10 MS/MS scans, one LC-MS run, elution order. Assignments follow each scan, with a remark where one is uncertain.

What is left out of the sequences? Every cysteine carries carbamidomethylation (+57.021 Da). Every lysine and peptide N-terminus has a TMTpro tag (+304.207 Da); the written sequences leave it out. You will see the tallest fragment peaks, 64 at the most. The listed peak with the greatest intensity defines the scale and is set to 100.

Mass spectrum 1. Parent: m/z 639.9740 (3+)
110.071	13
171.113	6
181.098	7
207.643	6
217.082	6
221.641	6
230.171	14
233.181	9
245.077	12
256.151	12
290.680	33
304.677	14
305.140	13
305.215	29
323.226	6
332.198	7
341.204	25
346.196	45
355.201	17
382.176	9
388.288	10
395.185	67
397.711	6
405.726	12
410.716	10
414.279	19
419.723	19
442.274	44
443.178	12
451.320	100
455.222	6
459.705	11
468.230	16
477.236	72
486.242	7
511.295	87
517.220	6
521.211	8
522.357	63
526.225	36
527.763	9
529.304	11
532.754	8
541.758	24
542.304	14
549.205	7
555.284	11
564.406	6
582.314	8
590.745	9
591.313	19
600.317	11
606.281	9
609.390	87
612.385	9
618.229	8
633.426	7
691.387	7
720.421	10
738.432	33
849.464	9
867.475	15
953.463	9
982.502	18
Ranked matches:
  HS(+79.97)PTEDEESAK (almost certain, 98%)
Assignments:
ion	m/z
y1	451.320
b2-H3PO4	511.295
y3	609.390
b6-H3PO4^2	477.236
b4-H2O^2	395.185
y2	522.357
b1	442.274
b6^2	526.225
y4	738.432
intact tag	305.215
b7-H3PO4^2	541.758
b5-H3PO4^2	419.723
a1	414.279
y6	982.502
b4-H3PO4^2	355.201
y5	867.475
b3-H3PO4^2	304.677
b2^2	305.140
imm. H	110.071
int PTED	443.178
int ED	245.077
b2-H3PO4^2	256.151
b5-H2O^2	459.705
y4-H2O	720.421
b7^2	590.745
y5-H2O	849.464
b6-H3PO4	953.463
b8-H3PO4^2	606.281
int ES	217.082
b6-H2O^2	517.220
b1^2	221.641

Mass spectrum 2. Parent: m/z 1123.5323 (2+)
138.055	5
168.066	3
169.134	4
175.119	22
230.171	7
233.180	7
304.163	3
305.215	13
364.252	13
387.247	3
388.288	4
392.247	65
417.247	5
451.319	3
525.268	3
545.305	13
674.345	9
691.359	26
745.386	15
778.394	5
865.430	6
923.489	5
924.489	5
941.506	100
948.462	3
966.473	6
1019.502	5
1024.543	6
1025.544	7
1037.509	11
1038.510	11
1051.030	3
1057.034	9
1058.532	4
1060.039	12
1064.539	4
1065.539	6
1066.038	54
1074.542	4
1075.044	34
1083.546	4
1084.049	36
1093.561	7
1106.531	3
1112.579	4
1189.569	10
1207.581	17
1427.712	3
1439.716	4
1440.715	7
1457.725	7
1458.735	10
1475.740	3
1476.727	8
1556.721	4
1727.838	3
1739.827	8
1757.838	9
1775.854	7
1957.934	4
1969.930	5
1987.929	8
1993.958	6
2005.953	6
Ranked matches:
  SPSDSSTAST(+79.97)PVAEQIER (highly likely, 95%)
  SPSDSSTAS(+79.97)TPVAEQIER (less likely, 5%)
These differ only in where the modification sits.
Assignments (best match):
ion	m/z
y8	941.506
b1	392.247
b4	691.359
y1	175.119
b10-H3PO4	1207.581
y6	745.386
a1	364.252
y4	545.305
intact tag	305.215
b8+i	1038.510
b8	1037.509
y14-H3PO4+i	1458.735
y5	674.345
y14-H3PO4	1457.725
y9-H3PO4+i	1025.544
b6	865.430
b7	966.473
y9-H3PO4	1024.543
b5	778.394
b8-H2O	1019.502
y3	417.247
y8-NH3	924.489
y8-H2O	923.489
precursor-H3PO4^2	1074.542
int PVAEQ	525.268
b7-H2O	948.462
b9-H2O	1106.531
y2	304.163

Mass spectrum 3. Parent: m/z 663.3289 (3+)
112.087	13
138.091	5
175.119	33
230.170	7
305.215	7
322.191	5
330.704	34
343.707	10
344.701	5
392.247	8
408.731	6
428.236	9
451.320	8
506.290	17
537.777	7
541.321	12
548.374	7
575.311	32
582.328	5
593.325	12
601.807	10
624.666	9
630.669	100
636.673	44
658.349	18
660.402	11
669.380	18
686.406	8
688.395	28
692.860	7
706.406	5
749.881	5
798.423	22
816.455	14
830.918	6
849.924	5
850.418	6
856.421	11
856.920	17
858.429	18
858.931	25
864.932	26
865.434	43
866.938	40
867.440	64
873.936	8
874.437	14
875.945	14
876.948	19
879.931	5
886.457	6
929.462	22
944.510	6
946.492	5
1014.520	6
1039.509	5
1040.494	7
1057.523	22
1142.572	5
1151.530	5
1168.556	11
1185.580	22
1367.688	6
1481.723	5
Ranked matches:
  SNS(+79.97)IQQMEQLNRR (almost certain, 99%)
Assignments:
ion	m/z
precursor-H3PO4^3	630.669
y1	175.119
b3-H3PO4	575.311
b4-H3PO4	688.395
y7-NH3	929.462
y9-NH3	1185.580
y6-NH3	798.423
y8-NH3	1057.523
y10^2	658.349
y5-NH3	669.380
b2	506.290
b5-H3PO4	816.455
imm. R-NH3	112.087
y4-NH3	541.321
y5^2	343.707
y9^2	601.807
y3-NH3	428.236
y5	686.406
b1	392.247
intact tag	305.215
y11-H3PO4^2	692.860
y8^2	537.777
b6-H3PO4	944.510
y7	946.492
y12-H3PO4^2	749.881

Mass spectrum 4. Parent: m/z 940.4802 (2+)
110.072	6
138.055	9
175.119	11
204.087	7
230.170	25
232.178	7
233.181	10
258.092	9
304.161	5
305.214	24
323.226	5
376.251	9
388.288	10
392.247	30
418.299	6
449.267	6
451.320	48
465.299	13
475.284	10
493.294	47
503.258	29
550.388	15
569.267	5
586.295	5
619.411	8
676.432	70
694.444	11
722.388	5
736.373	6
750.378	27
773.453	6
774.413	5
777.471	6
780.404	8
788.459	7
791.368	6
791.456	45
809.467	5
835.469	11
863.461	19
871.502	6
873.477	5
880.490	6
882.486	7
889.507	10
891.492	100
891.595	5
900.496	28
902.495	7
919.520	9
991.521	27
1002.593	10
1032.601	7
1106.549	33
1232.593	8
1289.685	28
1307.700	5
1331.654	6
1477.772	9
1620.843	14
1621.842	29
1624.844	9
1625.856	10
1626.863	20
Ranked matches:
  STPCIQNGS(+79.97)VK via the M+1 peak (highly likely, 90%)
Assignments:
ion	m/z
y4-H3PO4	676.432
y1	451.320
b2	493.294
b1	392.247
b6	991.521
b4	750.378
intact tag	305.214
b5	863.461
y2	550.388
a2	465.299
a5	835.469
b2-H2O	475.284
y3-H3PO4	619.411
y4	774.413
a4	722.388

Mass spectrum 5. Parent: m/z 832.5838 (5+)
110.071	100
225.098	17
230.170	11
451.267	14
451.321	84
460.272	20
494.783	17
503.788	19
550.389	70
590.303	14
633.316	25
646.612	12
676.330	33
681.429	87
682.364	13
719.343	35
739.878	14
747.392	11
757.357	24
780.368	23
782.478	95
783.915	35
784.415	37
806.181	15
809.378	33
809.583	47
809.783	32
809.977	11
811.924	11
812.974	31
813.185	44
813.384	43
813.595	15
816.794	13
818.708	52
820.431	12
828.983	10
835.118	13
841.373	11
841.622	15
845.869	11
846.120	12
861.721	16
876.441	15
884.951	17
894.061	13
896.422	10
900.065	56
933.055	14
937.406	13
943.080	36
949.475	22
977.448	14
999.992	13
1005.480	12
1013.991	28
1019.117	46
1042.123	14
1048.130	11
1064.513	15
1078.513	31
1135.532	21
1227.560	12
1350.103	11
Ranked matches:
  RHEEQQRELEEEEENS(+79.97)DEDELDSHTMVK (highly likely, 95%)
Assignments:
ion	m/z
imm. H	110.071
y4	782.478
y3	681.429
y1	451.321
y2	550.389
b14^3	719.343
b13^3	676.330
b14^2	1078.513
b13^2	1013.991
b12^3	633.316
b15^3	757.357
b12^2	949.475
b15^2	1135.532
y5^2	460.272
y6^2	503.788
b11^2	884.951
int SH	225.098
y6-H2O^2	494.783
b11-NH3^2	876.441
y10^2	739.878
y5-H2O^2	451.267
b11^3	590.303
y9^2	682.364
b10^2	820.431
b17-H3PO4^2	1227.560
b13-NH3^2	1005.480
b9-NH3^2	747.392
y13-H3PO4^2	896.422
precursor-H2O^5	828.983

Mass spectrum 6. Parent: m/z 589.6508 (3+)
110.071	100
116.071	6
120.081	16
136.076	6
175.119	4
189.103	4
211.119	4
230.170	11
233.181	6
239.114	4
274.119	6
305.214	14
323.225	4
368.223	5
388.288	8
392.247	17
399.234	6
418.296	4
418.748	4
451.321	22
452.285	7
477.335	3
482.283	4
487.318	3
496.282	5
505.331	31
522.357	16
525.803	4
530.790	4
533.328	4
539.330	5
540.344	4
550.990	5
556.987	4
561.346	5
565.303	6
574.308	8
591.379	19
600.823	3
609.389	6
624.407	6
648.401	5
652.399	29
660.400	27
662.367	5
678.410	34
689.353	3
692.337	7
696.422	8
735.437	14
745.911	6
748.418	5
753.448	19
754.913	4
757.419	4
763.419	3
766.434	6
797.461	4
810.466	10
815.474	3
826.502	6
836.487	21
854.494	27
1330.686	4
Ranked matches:
  SLFTTHS(+79.97)SAK (about even, 50%)
  SLFTTHSS(+79.97)AK (about even, 45%)
These differ only in where the modification sits.
Assignments (best match):
ion	m/z
imm. H	110.071
y4-H3PO4	678.410
b2	505.331
b3	652.399
b5	854.494
y1	451.321
b5-H2O	836.487
y3-H2O	591.379
b4	753.448
b1	392.247
y2	522.357
imm. F	120.081
b4-H2O	735.437
intact tag	305.214
b8-H3PO4^2	574.308
y3	609.389
a5	826.502
a3	624.407
b6^2	496.282
precursor-H3PO4^3	556.987
b7-H3PO4^2	530.790
int TH-CO	211.119
int TH	239.114
a2	477.335
b2-H2O	487.318
y5-H3PO4	815.474

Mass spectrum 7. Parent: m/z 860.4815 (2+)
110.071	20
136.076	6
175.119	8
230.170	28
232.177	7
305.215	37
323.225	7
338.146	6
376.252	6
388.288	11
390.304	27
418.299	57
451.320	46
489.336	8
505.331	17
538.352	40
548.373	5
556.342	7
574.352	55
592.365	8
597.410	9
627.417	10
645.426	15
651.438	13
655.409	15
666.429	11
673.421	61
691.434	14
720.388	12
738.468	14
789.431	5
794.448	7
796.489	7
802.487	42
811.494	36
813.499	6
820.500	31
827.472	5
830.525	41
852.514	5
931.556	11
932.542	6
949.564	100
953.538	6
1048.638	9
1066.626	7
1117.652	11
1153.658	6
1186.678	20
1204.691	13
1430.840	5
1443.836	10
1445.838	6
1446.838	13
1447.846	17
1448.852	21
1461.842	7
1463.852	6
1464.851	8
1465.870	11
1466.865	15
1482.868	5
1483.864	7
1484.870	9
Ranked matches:
  ISS(+79.97)VPNSLSK (almost certain, 99%)
Assignments:
ion	m/z
y6	949.564
b4-H3PO4	673.421
b1	418.299
b3-H3PO4	574.352
y1	451.320
y2	538.352
intact tag	305.215
precursor-H3PO4^2	811.494
a1	390.304
b2	505.331
y4	738.468
y3	651.438
y9-H3PO4	1204.691
y6-H2O	931.556
y8-H3PO4	1117.652
y7	1048.638
y6-NH3	932.542
y5	852.514

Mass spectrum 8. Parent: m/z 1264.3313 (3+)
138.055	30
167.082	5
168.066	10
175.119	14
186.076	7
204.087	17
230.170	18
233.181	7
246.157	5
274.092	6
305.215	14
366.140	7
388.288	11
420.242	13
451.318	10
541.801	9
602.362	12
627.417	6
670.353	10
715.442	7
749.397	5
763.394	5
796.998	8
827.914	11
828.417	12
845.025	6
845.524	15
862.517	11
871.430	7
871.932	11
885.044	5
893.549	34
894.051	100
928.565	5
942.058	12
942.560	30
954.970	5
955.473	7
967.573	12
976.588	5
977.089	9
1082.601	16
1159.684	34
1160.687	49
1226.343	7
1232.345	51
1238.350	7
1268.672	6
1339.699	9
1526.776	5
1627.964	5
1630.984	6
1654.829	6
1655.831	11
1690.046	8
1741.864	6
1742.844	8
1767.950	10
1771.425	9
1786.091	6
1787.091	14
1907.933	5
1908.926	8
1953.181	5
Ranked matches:
  DKDDQEWESPS(+79.97)PPKPTVFISGVIAR (almost certain, 99%)
Assignments:
ion	m/z
y11+i	1160.687
y11	1159.684
y14^2	893.549
b4	1082.601
y1	175.119
intact tag	305.215
y14+i	1787.091
b1	420.242
b8^2+i	828.417
b3	967.573
y6	602.362
b9^2+i	871.932
b8+i	1655.831
y8	862.517
b8^2	827.914
b6^2	670.353
b6	1339.699
b4^2	541.801
y16-H3PO4^2+i	977.089
b11-H3PO4+i	1908.926
y7	715.442
b9^2	871.430
y14	1786.091
int PPK	627.417
b9	1741.864
y13^2	845.025
b8	1654.829
b7^2	763.394
b11-H3PO4	1907.933
y2	246.157
y14-NH3^2	885.044
y16-H3PO4^2	976.588

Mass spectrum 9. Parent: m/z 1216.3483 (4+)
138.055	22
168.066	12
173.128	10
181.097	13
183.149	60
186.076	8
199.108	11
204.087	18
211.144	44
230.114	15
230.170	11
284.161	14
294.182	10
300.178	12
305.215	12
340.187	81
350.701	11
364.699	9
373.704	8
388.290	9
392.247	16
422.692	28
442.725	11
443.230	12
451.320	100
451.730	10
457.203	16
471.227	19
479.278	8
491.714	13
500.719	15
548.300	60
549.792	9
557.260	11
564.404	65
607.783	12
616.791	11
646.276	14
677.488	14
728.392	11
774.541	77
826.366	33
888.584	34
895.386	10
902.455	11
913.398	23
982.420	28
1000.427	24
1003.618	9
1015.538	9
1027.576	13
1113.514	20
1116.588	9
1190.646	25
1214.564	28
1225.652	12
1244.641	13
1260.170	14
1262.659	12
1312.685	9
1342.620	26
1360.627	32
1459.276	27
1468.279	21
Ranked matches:
  SSS(+79.97)PTS(+79.97)SLTQPIEMPTLSSSPTEERPTVGPGQQDNPLLK (more likely than not, 75%)
  SSS(+79.97)PTSS(+79.97)LTQPIEMPTLSSSPTEERPTVGPGQQDNPLLK (less likely, 10%)
  SSS(+79.97)PT(+79.97)SSLTQPIEMPTLSSSPTEERPTVGPGQQDNPLLK (less likely, 5%)
These differ only in where the modification sits.
Assignments (best match):
ion	m/z
y1	451.320
int PIE	340.187
y4	774.541
y2	564.404
b3-H3PO4	548.300
int PI-CO	183.149
int PI	211.144
y5	888.584
b5-H2O	826.366
b9-H3PO4	1214.564
b10-H3PO4	1342.620
y19^2	1190.646
b7-H3PO4	1000.427
b6-H3PO4	913.398
y25-NH3^2	1468.279
b8-H3PO4	1113.514
int PIEM	471.227
b1	392.247
int TQ	230.114
b3	646.276
y3	677.488
int PT-H2O	181.097
int MPTL	443.230
y20-NH3^2	1225.652
intact tag	305.215
int PT	199.108
y22-NH3^2	1312.685
y6	1003.618
b2	479.278

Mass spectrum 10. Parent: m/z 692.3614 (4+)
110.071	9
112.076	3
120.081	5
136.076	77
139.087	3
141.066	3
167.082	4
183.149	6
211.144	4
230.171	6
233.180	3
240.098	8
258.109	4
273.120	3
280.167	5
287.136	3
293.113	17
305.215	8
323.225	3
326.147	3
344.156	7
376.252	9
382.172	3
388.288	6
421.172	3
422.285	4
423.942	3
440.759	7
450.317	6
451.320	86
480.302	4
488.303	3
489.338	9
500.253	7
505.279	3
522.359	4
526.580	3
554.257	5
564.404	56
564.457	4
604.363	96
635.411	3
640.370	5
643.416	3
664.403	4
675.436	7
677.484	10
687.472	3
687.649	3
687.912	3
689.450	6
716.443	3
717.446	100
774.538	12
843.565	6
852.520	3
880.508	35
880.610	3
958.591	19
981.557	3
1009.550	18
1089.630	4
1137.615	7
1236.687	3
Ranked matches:
  AIDIYEQVGTNAMDS(+79.97)PLLK (almost certain, 99%)
Assignments:
ion	m/z
b4	717.446
b3	604.363
y1	451.320
imm. Y	136.076
y2	564.404
b5	880.508
y6-H3PO4	958.591
b6	1009.550
int YE	293.113
y4	774.538
y3	677.484
b2	489.338
b1	376.252
int EQ-H2O	240.098
intact tag	305.215
int GTNA	344.156
b7	1137.615
a4	689.450
y5-H3PO4	843.565
int PL-CO	183.149
y5-H3PO4^2	422.285
int EQ	258.109
y7-H3PO4	1089.630
int PL	211.144
a6	981.557
int GTN	273.120
int YEQ	421.172
b8	1236.687
int TNA	287.136
a5	852.520

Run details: Source species: Homo sapiens. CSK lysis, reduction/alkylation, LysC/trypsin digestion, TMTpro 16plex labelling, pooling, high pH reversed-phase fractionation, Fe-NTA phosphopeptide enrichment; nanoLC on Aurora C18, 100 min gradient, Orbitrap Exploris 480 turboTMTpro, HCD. Sample details: strain: HEC-50B; material: cells; time: 12 days culture; extract: phosphopeptides (Fe-NTA enrichment); mixed conditions: wild type and MAPK14 knockout, 2D monolayer and 3D spheroid; fraction: 3. The protease used was trypsin. Note that the data were acquired on Orbitrap Exploris 480 with HCD fragmentation.